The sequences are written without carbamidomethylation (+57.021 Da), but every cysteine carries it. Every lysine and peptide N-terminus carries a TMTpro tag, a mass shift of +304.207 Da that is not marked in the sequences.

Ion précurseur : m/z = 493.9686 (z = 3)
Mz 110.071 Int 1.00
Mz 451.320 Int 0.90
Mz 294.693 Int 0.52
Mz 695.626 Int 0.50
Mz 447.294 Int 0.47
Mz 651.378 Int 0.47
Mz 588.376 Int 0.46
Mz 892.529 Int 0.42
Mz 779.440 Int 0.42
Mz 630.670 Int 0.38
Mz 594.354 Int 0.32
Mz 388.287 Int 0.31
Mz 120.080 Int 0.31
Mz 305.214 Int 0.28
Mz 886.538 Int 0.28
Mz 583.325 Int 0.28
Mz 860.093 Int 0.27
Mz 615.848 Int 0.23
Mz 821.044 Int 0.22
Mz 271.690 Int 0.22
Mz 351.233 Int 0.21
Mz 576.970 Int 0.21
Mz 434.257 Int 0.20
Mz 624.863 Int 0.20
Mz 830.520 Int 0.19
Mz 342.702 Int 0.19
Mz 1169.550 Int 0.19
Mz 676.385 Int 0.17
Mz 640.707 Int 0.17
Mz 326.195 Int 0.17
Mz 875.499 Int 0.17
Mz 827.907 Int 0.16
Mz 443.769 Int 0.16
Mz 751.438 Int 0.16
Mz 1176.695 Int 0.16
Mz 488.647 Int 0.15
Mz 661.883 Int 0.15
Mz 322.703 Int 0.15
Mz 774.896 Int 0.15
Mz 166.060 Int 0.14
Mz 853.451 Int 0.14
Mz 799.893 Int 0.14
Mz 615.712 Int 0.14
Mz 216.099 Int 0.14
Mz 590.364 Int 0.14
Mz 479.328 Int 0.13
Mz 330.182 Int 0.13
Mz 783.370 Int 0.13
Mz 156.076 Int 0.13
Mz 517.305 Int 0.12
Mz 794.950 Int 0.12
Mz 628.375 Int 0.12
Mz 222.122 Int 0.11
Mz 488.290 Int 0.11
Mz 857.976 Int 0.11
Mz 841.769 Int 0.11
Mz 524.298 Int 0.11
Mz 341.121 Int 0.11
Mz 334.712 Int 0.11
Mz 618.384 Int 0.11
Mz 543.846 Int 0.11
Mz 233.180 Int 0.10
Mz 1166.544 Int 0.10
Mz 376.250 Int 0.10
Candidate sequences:
1) AAFGQLHK, probability 0.99
Mods: only the fixed ones
Molecular formula: C56[13C]14H112N14[15N]4O16
Error: -1.0 ppm
Cleavages seen: 7 of 7
Protein match: Interleukin enhancer-binding factor 3 (ILF3, Q12906)
Protein positions: 325-332
Observed mass: 1478.884 Da
Stretches of unproven order: none
Fragment matches:
110.071,imm H
451.320,y(1)
294.693,y(2)^2
447.294,b(2)
651.378,b(4)
588.376,y(2)
892.529,b(6)
779.440,b(5)
594.354,b(3)
120.080,imm F
305.214,cleaved tag
886.538,y(5)
351.233,y(3)^2
875.499,b(6)-NH3
443.769,y(5)^2
751.438,a(5)
517.305,y(6)^2
488.290,p-NH3^3
376.250,b(1)

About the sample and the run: The biological source of the sample is Homo sapiens. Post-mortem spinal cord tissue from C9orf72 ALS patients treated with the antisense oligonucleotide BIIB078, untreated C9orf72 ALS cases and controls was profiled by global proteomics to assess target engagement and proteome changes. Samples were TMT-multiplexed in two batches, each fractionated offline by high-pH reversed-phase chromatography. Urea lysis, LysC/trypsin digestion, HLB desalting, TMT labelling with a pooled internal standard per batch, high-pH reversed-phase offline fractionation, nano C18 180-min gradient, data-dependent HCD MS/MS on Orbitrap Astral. Conditions of this sample: run type: fraction series; material: spinal cord tissue; extract: high-pH reversed-phase peptide fraction; fraction: 23. The digestion used trypsin. Which instrument and fragmentation? Orbitrap Astral and HCD.